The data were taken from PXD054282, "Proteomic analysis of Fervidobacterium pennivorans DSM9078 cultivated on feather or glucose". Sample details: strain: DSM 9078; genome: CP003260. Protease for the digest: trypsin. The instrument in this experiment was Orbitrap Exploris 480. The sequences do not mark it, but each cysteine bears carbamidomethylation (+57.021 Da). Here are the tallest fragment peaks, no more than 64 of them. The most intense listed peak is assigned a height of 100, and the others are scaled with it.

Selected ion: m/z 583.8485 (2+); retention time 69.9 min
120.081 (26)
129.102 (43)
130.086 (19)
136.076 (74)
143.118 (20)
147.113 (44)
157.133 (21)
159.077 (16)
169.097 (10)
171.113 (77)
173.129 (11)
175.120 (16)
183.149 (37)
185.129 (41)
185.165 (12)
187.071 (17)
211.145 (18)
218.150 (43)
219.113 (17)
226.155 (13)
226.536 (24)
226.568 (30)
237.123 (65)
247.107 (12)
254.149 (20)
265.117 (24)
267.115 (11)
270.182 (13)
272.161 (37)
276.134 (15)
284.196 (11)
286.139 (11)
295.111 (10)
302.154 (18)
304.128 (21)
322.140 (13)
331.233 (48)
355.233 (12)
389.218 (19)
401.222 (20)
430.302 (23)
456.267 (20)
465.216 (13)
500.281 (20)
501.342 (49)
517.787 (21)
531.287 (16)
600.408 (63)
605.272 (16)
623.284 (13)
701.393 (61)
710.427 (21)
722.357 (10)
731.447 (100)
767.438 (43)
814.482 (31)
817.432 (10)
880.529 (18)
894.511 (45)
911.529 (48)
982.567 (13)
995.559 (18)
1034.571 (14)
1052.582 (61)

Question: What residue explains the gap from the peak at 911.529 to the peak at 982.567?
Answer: The match is alanine (A): gap 71.038, residue mass 71.037.

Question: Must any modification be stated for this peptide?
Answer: No, none.

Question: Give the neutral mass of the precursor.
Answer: First m/z − 1.00728, then × 2: 1165.682 Da.

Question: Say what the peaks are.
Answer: y6 = 701.39, y8 = 911.53, y8-NH3 = 894.51, b2 = 185.13, y7 = 814.48, a2 = 157.13, y8^2+ = 456.27, y1 = 175.12, y4 = 531.29, y9 = 982.57

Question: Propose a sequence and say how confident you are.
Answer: ALAPLGIEINR [confident]
Probably mixed in: IGTYMVAVLAK (2+), giving y1 = 147.11, b2 = 171.11, y2 = 218.15, b3 = 272.16, y3 = 331.23, y4 = 430.30, y5 = 501.34, y6 = 600.41, y7 = 731.45, y9 = 995.56, y10 = 1052.58